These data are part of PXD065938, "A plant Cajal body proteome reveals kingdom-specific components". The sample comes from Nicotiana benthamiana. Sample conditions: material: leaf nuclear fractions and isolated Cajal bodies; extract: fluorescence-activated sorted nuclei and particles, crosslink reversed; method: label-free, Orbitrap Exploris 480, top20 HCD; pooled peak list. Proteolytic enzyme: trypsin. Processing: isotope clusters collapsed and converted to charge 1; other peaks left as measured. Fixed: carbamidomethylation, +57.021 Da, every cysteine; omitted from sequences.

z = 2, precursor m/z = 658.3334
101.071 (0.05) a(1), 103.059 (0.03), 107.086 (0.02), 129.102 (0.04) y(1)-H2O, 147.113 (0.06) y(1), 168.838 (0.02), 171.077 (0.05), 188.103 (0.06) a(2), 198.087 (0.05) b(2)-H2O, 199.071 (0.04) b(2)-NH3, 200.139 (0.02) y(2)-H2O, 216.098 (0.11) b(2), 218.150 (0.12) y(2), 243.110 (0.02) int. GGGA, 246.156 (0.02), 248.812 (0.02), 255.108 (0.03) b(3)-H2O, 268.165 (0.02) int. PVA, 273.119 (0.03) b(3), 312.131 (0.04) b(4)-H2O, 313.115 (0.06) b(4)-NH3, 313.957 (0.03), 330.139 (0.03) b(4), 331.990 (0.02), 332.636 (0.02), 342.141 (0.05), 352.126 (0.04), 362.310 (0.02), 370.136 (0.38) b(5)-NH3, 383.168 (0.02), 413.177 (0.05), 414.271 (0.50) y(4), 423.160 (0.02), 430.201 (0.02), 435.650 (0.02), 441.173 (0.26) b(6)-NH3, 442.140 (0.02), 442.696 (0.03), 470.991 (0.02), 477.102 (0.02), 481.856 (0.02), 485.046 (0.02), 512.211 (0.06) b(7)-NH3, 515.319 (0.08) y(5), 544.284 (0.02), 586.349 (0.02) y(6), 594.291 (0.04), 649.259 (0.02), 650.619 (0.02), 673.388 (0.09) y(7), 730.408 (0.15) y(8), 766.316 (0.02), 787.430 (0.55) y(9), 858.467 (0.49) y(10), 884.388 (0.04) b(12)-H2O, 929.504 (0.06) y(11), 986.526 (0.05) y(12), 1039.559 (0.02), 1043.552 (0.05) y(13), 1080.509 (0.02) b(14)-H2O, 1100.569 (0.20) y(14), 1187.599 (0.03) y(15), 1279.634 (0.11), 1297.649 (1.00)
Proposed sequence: QSGGGAAGGSATPVAK
Match probability: 99%
Other possibilities: nothing close
PTMs: none; Calculated mass: 1314.6528 Da; Error: -0.4 ppm; Cleavages seen: 14 of 15; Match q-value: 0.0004; Observed mass: 1314.652 Da